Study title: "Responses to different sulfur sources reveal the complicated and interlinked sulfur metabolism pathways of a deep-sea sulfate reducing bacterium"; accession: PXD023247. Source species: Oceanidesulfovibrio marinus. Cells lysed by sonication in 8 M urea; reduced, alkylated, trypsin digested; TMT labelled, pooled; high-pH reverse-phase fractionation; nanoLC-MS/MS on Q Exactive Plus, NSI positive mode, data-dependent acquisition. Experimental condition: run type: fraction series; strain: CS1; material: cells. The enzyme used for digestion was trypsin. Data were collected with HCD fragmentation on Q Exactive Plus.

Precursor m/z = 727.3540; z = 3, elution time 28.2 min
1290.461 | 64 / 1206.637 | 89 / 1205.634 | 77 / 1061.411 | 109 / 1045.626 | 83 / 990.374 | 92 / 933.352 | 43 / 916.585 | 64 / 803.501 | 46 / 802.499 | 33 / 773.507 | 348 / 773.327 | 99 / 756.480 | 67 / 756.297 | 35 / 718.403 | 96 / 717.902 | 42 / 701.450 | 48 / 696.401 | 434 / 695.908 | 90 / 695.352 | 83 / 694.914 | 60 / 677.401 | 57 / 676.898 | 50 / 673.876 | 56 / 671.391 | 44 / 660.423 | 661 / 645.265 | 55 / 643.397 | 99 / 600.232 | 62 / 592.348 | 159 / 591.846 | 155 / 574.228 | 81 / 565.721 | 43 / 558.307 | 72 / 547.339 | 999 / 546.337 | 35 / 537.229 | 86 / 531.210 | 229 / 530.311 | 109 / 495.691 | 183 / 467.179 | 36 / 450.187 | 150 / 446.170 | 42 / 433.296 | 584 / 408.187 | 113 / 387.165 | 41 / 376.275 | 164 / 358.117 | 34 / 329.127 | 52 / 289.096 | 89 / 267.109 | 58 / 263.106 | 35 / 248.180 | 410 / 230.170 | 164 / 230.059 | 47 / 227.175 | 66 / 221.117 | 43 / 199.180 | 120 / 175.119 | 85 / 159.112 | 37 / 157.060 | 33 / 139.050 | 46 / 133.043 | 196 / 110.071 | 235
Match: IGC[+57.0215]DQAQC[+57.0215]GAC[+57.0215]SVIINGK[+229.1629] (99%)
PTMs: carbamidomethylation on C3, carbamidomethylation on C8, carbamidomethylation on C11 and a TMT 6/10/11-plex tag on K18
Formula: C85[13C]4H151N26[15N]O30S3
Theoretical neutral mass: 2179.0387 Da
Matched intensity: 52%
Bond coverage: 12 of 17
Measured neutral mass: 2179.040 Da
Order not fixed by the main ion series: I1-D4, C11-V13
Annotation: 133.043 [imm. C(cam)], 199.180 [internal-II-CO], 227.175 [internal-II], 230.170 [cleaved tag], 289.096 [internal-QC[+57.0215]], 376.275 [y1+], 433.296 [y2+], 446.170 [b4+], 530.311 [y3-NH3+], 547.339 [y3+], 574.228 [b5+], 643.397 [y4-NH3+], 645.265 [b6+], 660.423 [y4+], 756.297 [b7-NH3+], 756.480 [y5-NH3+], 773.327 [b7+], 773.507 [y5+], 933.352 [b8+], 990.374 [b9+], 1061.411 [b10+], 1290.461 [b12-H2O+]